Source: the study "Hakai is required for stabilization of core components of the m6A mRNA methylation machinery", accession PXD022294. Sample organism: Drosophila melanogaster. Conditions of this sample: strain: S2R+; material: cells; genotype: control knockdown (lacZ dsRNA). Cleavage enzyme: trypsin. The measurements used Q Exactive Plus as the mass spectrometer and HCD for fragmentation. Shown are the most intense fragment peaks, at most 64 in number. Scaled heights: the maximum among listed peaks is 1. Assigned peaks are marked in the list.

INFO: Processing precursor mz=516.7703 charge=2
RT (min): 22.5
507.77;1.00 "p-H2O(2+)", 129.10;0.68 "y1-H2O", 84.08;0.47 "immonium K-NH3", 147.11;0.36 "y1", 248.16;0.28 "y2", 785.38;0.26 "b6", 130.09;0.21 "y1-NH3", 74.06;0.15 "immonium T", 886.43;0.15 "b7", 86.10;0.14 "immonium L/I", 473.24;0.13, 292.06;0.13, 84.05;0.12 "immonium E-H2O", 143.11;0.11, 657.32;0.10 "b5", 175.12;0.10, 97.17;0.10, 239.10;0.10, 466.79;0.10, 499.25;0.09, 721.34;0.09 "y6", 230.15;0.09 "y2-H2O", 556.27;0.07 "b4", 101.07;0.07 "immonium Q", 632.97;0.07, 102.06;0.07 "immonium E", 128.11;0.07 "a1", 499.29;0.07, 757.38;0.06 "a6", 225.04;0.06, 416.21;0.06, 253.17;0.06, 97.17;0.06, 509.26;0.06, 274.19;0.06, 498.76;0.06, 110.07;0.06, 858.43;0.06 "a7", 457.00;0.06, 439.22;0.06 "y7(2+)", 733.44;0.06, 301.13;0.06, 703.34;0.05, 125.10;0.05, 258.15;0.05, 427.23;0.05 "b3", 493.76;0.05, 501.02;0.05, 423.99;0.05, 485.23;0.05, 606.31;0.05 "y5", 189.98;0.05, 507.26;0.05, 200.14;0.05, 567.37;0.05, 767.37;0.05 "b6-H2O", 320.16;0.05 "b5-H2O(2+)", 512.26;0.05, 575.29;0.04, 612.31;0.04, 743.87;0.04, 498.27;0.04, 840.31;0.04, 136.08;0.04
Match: [Acetyl]-IRDETQTK [highly likely, 85%]
Formula: C42H73N13O17
Explained intensity: 65%
Cleavages seen: 7 of 7
Source protein: Drosophila dodeca-satellite protein 1 (Dp1, Q9U982)
Protein positions: 622-629
Measured neutral mass: 1031.526 Da
Order taken from the database: none